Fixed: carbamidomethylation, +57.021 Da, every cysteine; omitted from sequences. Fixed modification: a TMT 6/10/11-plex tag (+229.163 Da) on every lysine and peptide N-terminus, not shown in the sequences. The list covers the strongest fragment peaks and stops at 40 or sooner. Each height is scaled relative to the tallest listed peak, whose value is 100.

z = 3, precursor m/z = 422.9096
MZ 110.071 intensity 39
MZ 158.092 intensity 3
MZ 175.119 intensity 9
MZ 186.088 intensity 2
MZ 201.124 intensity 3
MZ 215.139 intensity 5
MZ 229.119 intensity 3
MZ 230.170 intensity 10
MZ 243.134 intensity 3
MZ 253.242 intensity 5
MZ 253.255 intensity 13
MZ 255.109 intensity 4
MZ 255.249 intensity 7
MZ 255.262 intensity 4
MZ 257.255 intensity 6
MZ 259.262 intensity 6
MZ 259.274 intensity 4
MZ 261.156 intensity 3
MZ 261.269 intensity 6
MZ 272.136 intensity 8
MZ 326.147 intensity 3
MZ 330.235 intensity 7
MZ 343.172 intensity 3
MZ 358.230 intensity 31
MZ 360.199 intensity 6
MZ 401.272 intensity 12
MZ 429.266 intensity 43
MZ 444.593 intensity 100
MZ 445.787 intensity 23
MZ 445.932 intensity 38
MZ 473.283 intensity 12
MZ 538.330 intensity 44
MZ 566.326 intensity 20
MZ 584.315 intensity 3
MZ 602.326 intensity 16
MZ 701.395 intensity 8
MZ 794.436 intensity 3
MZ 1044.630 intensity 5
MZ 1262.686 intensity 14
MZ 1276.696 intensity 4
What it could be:
1. QAHVELANR | 99%
Modified residues: only the fixed ones; Chemical formula: C51[13C]4H92N17[15N]O16; Precursor mass error: +2.1 ppm; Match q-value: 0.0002; Protein's organism: Mytilus galloprovincialis
Identified fragments: 110.071 -> H immonium; 158.092 -> y(1)-NH3; 175.119 -> y(1); 186.088 -> internal AN; 201.124 -> internal VE-CO; 215.139 -> internal EL-CO; 229.119 -> internal VE; 230.170 -> cleaved tag; 243.134 -> internal EL; 272.136 -> y(2)-NH3; 330.235 -> a(1); 343.172 -> y(3)-NH3; 358.230 -> b(1); 360.199 -> y(3); 401.272 -> a(2); 429.266 -> b(2); 473.283 -> y(4); 538.330 -> a(3); 566.326 -> b(3); 584.315 -> y(5)-H2O; 602.326 -> y(5); 701.395 -> y(6); 794.436 -> b(5)

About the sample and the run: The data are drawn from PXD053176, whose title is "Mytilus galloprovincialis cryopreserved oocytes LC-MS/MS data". The analysed material came from Mytilus galloprovincialis. Protein extraction, acetone precipitation, TCEP reduction, iodoacetamide alkylation, trypsin digestion, TMT10plex labelling, multiplexing and pre-fractionation into 8 fractions; LC-ESI-MS/MS on an LTQ Orbitrap Elite. Sample conditions: material: oocytes; multiplexed conditions: seawater control, DMSO 1.5 M, ethylene glycol 1.5 M, each cryoprotectant with flash freezing or monitored slow freezing; fraction: 3. Enzyme: trypsin. The measurements were made on LTQ Orbitrap Elite.